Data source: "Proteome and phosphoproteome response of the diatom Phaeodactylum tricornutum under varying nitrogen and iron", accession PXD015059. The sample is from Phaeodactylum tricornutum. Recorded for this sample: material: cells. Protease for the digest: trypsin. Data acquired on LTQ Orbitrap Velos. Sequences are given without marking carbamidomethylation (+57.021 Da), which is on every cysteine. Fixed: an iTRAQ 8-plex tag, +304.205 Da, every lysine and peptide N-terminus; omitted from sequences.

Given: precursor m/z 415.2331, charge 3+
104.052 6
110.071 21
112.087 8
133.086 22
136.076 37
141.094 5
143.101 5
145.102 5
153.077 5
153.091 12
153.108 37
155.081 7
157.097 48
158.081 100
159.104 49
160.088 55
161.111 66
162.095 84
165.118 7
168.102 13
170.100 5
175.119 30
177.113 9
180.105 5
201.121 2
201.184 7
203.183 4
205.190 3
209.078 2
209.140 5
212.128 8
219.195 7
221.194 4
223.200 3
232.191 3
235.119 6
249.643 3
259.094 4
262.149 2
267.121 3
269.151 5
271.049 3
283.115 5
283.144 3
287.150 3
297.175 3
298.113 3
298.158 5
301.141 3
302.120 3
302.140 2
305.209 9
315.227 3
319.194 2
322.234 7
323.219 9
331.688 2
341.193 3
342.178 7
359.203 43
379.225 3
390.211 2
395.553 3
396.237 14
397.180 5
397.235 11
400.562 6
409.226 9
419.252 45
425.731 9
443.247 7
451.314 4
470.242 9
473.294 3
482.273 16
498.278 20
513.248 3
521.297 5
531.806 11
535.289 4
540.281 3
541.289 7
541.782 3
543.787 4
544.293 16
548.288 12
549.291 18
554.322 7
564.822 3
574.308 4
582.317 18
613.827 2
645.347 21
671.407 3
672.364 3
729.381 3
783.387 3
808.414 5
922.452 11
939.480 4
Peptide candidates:
* NYFRPSR (0.99)
PTMs: only the fixed ones; Chemical formula: C49[13C]7H86N17[15N]O14; Precursor mass error: -0.1 ppm; Explained intensity: 25%; Backbone bonds with an ion: 6 of 6; Precursor neutral mass: 1242.677 Da; Order not fixed by the main ion series: none
Labelled peaks: 175.119 y1+ +R, 262.149 y2+ +S, 359.203 y3+ +P, 180.105 y3++, 331.688 y5++ +FR, 419.252 b1+ +N, 582.317 b2+ +Y, 729.381 b3+ +F, 443.247 b4++ +R, 535.289 b6++ +PS, 341.193 y3-H2O+, 342.178 y3-NH3+, 498.278 y4-NH3+, 249.643 y4-NH3++, 645.347 y5-NH3+, 808.414 y6-NH3+, 554.322 a2+, 409.226 p-H2O+++, 112.087 R-NH3 immonium, 136.076 Y immonium, 305.209 tag ion